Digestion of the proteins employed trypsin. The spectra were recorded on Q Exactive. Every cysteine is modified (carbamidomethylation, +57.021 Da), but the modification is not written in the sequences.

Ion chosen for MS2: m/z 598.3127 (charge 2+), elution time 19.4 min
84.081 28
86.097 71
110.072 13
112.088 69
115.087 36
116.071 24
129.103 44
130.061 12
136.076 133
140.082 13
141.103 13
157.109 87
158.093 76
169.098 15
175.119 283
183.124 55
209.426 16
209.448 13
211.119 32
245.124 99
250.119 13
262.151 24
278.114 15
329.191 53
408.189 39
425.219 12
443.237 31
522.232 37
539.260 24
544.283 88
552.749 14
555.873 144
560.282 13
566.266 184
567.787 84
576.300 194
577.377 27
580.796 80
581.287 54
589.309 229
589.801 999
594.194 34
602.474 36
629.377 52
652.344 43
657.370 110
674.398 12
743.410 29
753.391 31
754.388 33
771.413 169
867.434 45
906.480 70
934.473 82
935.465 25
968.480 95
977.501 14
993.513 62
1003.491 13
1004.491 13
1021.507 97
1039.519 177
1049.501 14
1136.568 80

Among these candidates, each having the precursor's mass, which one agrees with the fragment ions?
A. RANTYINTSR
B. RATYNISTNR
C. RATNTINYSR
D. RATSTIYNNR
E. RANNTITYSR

Which one? C, RATNTINYSR.

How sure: 99%
Ions assigned:
imm. L/I: 86.097
imm. R-NH3: 112.088
imm. Y: 136.076
y1-H2O: 157.109
y1-NH3: 158.093
y1: 175.119
b2-NH3: 211.119
y2-NH3: 245.124
int NY-CO: 250.119
y2: 262.151
int NY: 278.114
b3: 329.191
y3-NH3: 408.189
y3: 425.219
b4: 443.237
y4-NH3: 522.232
y4: 539.260
b5: 544.283
precursor-H2O++: 589.309
precursor-NH3++: 589.801
a6: 629.377
y5: 652.344
b6: 657.370
y6: 753.391
b7-NH3: 754.388
b7: 771.413
y7: 867.434
a8: 906.480
b8: 934.473
y8: 968.480
a9: 993.513
b9-H2O: 1003.491
b9-NH3: 1004.491
b9: 1021.507
y9: 1039.519